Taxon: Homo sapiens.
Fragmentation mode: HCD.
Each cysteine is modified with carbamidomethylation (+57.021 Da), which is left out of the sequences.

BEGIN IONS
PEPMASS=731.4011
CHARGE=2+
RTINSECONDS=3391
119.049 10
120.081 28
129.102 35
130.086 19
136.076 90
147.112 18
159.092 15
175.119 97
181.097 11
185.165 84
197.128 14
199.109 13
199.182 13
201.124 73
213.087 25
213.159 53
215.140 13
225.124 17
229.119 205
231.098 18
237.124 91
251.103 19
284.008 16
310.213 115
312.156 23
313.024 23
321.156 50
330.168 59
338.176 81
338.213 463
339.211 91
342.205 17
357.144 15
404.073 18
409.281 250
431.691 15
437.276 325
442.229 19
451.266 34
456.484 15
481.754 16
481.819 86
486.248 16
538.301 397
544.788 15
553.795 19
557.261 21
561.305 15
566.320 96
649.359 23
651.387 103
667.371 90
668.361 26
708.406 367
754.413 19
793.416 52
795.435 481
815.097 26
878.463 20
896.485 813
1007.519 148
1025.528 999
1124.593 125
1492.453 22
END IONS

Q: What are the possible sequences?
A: {"(-17.03)-QLLVETSGISIYR": "high"}

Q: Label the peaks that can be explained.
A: 1025.528 y9, 896.485 y8, 795.435 y7, 338.213 b3, 538.301 y4, 708.406 y6, 437.276 b4, 409.281 a4, 229.119 internal-VE, 1007.519 y9-H2O, 1124.593 y10, 310.213 a3, 651.387 y5, 175.119 y1, 566.320 b5, 667.371 b6, 136.076 Imm-Y, 185.165 internal-LV-CO, 201.124 internal-IS, 330.168 internal-VET, 213.159 internal-LV, 793.416 b8-H2O, 321.156 y2-NH3, 451.266 y3, 213.087 internal-ET-H2O, 312.156 internal-VET-H2O, 649.359 b6-H2O, 878.463 y8-H2O, 553.795 y10-H2O^2, 231.098 internal-ET, 342.205 internal-LVE, 225.124 b2, 197.128 a2

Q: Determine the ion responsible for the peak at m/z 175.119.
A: Ion: y1. m/z: 175.119. Corresponds to the last residue (R), charge 1+.

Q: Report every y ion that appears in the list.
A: y1, y3, y4, y5, y6, y7, y8, y9 and y10.

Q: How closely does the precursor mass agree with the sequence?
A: From the calculated m/z, 731.4010, an error of +0.1 ppm follows.

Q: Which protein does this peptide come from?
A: Phosphatidylcholine transfer protein (PCTP, Q9UKL6), residues 31 to 43.